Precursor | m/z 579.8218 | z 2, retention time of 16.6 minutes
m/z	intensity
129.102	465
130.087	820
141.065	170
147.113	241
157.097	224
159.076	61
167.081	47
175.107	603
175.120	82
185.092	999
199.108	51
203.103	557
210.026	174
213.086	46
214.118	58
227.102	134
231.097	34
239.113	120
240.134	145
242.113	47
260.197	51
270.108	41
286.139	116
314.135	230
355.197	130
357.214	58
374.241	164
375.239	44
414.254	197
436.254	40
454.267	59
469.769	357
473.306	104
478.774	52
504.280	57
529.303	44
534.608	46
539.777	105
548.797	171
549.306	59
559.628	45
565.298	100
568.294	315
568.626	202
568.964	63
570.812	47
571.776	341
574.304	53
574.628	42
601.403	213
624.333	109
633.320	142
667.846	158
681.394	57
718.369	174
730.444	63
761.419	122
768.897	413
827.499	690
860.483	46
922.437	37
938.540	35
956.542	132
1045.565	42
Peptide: TTEPEKVNLK, very strong
Formula: C50H87N13O18
Error: -0.1 ppm
Share of listed intensity explained: 61%
Organism: Dictyostelium discoideum
Observed mass: 1157.629 Da
Termini: one end was not made by the enzyme
Annotated peaks:
y(1)	147.113
y(2)	260.197
y(3)	374.241
y(4)	473.306
y(5)	601.403
y(6)	730.444
y(7)	827.499
y(7)^2	414.254
y(8)	956.542
y(8)^2	478.774
y(9)^2	529.303
b(2)	203.103
y(1)-H2O	129.102
y(1)-NH3	130.087
y(3)-NH3	357.214
y(8)-H2O^2	469.769
b(2)-H2O	185.092
b(3)-H2O	314.135
a(2)	175.107
precursor-H2O^2	570.812
internal-EP-CO	199.108
internal-TE-H2O	213.086
internal-VN	214.118
internal-EP	227.102
internal-TE	231.097
internal-PEK	355.197
internal-PEKV	454.267
internal-PEKVNL	681.394

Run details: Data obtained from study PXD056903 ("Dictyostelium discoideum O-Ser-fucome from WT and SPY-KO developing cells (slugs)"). This sample is of Dictyostelium discoideum origin. Recorded for this sample: strain: AX3; genotype: wild type; treatment: immunoprecipitation with anti-O-Ser-fucose antibody; extract: anti-FOS immunoprecipitate. The protease here was trypsin. The mass spectrometer used was Q Exactive Plus, with HCD as the fragmentation method.